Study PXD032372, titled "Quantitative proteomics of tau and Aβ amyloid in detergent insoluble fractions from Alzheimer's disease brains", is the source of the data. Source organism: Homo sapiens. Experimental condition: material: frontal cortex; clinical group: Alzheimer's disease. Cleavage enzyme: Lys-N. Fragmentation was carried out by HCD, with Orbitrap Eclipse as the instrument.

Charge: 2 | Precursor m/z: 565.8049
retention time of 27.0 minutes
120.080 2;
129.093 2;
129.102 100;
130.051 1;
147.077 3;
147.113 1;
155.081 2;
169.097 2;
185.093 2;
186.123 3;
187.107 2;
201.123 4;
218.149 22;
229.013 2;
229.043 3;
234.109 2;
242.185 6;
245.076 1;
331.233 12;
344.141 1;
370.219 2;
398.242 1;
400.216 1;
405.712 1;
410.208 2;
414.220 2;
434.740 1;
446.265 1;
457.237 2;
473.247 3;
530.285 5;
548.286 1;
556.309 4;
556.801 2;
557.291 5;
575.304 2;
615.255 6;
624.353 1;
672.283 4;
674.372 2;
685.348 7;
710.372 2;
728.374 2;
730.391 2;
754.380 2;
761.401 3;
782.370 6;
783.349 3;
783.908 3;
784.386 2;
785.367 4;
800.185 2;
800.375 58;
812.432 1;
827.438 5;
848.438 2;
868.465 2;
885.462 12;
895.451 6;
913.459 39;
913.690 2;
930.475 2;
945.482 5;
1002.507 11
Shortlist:
#1 KGPSSVEDIKA	secure
Monoisotopic mass: 1129.5979 Da | Precursor mass error: -2.3 ppm | Share of listed intensity explained: 57% | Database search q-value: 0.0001 | Protein: Nucleophosmin (NPM1, P06748) | Residues: 239-249 | Species: Homo sapiens | Measured neutral mass: 1129.595 Da | Order taken from the database: K10-A11
Fragment assignments: 155.08 (internal GP), 169.10 (b2-NH3), 185.09 (internal PS), 186.12 (b2), 187.11 (internal SV), 201.12 (y2-NH3), 218.15 (y2), 242.19 (internal IK), 245.08 (internal ED), 331.23 (y3), 344.14 (internal VED), 446.27 (y4), 457.24 (b5), 473.25 (y9++), 556.31 (b6), 556.80 (p-H2O++), 557.29 (p-NH3++), 575.30 (y5), 674.37 (y6), 685.35 (b7), 761.40 (y7), 782.37 (b8-H2O), 783.35 (b8-NH3), 800.38 (b8), 848.44 (y8), 885.46 (a9), 895.45 (b9-H2O), 913.46 (b9), 945.48 (y9), 1002.51 (y10)